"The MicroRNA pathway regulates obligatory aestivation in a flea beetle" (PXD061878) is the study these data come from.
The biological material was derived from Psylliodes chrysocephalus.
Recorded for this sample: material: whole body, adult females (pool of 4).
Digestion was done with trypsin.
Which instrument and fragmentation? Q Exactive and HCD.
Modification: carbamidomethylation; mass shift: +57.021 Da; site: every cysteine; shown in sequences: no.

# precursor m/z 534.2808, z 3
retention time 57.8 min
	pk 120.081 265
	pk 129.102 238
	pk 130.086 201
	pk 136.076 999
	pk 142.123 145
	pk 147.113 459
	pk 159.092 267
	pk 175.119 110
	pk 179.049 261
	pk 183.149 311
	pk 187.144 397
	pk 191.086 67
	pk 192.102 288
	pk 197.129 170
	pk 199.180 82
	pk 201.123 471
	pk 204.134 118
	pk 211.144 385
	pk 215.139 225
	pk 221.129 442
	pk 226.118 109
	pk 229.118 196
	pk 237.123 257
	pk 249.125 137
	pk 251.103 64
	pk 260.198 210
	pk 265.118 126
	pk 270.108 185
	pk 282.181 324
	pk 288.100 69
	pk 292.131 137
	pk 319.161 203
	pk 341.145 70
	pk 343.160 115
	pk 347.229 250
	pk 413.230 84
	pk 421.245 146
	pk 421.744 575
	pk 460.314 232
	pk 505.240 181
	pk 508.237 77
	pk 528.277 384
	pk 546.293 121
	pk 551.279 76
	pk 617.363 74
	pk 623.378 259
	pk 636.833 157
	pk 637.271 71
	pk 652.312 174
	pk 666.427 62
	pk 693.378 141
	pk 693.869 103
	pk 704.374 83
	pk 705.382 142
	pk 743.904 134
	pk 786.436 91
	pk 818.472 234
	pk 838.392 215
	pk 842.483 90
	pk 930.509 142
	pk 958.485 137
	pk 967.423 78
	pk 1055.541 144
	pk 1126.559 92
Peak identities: y1-H2O (129.102), y1-NH3 (130.086), imm(Y) (136.076), y1 (147.113), int. APG (226.118), a2 (237.123), y2 (260.198), b2 (265.118), int. PGD (270.108), int. PLA (282.181), int. APGD (341.145), y3 (347.229), y4 (460.314), y9^2+ (528.277), b5 (546.293), int. PLAPGD (551.279), y5 (623.378), y6 (786.436), y8 (958.485), y9 (1055.541)
Assignment: YTPLAPGDYYISIK
Reliability: very high
Formula: C77H113N15O22 | Theoretical neutral mass: 1599.8185 Da | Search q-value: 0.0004 | Protein match: Filamin (PSYICH_LOCUS4462, A0A9P0GBA2) | Precursor neutral mass: 1599.821 Da